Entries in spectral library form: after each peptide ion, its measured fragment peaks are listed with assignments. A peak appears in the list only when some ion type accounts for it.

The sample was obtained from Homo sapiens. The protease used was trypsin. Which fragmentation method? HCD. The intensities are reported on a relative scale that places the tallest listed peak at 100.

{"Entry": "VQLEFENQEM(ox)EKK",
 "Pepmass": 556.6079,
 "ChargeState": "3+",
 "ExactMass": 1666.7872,
 "peak_list": [[120.082, 30, "imm(F)"], [129.104, 24, "y1-H2O"], [130.087, 7, "y1-NH3"], [147.114, 19, "y1"], [200.141, 5, "a2"], [211.110, 51, "b2-NH3"], [215.141, 35, "int LE-CO"], [225.125, 4, "int LE-H2O"], [228.136, 96, "b2"], [243.135, 45, "int LE"], [249.125, 20, "int EF-CO"], [259.110, 6, "int EF-H2O"], [275.210, 23, "y2"], [277.121, 25, "int EF"], [391.165, 4, "int FEN"], [461.723, 14, "y7²⁺"], [487.295, 5, "y4-CH4SO"], [517.736, 6, "y8-NH3²⁺"], [526.242, 18, "y8²⁺"], [551.289, 17, "y4"], [567.781, 29, "y9-CH4SO²⁺"], [591.265, 13, "y9-NH3²⁺"], [599.778, 76, "y9²⁺"], [632.299, 18, "y10-CH4SO²⁺"], [655.292, 27, "y10-H2O²⁺"], [664.299, 37, "y10²⁺"], [680.331, 21, "y5"], [688.844, 32, "y11-CH4SO²⁺"], [711.834, 6, "y11-H2O²⁺"], [712.329, 12, "y11-NH3²⁺"], [720.844, 100, "y11²⁺"], [752.869, 5, "y12-CH4SO²⁺"], [775.871, 18, "y12-H2O²⁺"], [776.362, 58, "y12-NH3²⁺"], [784.875, 13, "y12²⁺"], [808.398, 6, "y6"], [858.441, 15, "y7-CH4SO"], [905.400, 6, "y7-NH3"], [922.430, 39, "y7"], [1034.461, 5, "y8-NH3"], [1051.470, 17, "y8"], [1134.555, 17, "y9-CH4SO"], [1198.559, 27, "y9"]]}
Confidence: very strong, 99%

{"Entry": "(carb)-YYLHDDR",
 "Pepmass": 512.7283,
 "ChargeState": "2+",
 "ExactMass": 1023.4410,
 "peak_list": [[207.076, 46, "b1"], [251.150, 5, "int LH"], [253.092, 7, "int HD"], [271.619, 45, "y4²⁺"], [290.145, 59, "y2"], [310.642, 1, "b4²⁺"], [328.161, 32, "y5²⁺"], [366.177, 4, "int LHD"], [368.119, 2, "int HDD"], [370.138, 28, "b2"], [405.172, 30, "y3"], [409.692, 31, "y6²⁺"], [504.213, 16, "precursor-NH3²⁺"], [524.220, 1, "y4-H2O"], [525.205, 4, "y4-NH3"], [529.241, 2, "int YLHD"], [542.231, 100, "y4"], [638.288, 2, "y5-NH3"], [655.314, 89, "y5"], [735.310, 1, "b5"], [801.350, 2, "y6-NH3"], [818.376, 44, "y6"]]}
Confidence: very strong, 99%